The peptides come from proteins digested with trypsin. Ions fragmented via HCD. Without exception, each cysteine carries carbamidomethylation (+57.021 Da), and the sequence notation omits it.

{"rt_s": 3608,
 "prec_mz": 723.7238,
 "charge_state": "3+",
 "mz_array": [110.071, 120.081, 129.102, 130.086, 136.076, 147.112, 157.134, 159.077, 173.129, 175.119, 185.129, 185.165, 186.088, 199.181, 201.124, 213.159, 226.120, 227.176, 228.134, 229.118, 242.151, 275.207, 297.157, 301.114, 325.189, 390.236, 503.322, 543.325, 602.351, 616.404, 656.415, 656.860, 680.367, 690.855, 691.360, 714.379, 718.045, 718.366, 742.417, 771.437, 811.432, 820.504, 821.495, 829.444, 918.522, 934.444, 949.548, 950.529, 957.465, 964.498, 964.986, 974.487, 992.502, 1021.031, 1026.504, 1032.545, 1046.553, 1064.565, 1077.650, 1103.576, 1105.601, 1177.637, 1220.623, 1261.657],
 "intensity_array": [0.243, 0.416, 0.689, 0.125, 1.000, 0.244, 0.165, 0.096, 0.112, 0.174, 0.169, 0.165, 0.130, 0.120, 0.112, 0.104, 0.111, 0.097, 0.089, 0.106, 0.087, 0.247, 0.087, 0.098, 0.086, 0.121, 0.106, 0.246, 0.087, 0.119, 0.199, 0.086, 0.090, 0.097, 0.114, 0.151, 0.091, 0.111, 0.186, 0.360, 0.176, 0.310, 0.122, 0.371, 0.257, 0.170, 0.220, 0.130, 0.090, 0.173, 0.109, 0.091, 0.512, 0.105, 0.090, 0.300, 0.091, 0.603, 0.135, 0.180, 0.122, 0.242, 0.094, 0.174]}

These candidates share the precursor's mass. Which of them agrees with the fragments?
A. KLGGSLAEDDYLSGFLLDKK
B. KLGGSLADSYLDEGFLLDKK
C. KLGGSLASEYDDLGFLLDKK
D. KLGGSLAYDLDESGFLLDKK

The answer is B.

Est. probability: 0.90
Peak annotations: 120.081 (F immonium) | 129.102 (y(1)-H2O) | 130.086 (y(1)-NH3) | 136.076 (Y immonium) | 147.112 (y(1)) | 157.134 (LA-CO internal) | 173.129 (SL-CO internal) | 185.129 (LA internal) | 199.181 (LL-CO internal) | 201.124 (SL internal) | 227.176 (LL internal) | 228.134 (LGG internal) | 229.118 (LD internal) | 275.207 (y(2)) | 390.236 (y(3)) | 503.322 (y(4)) | 616.404 (y(5)) | 714.379 (y(12)++) | 718.045 (precursor-NH3+++) | 742.417 (b(8)) | 811.432 (b(9)-H2O) | 820.504 (y(7)) | 829.444 (b(9)) | 949.548 (y(8)) | 964.498 (y(18)++) | 974.487 (b(10)-H2O) | 992.502 (b(10)) | 1021.031 (y(19)++) | 1046.553 (y(9)-H2O) | 1064.565 (y(9)) | 1105.601 (b(11)) | 1177.637 (y(10)) | 1220.623 (b(12))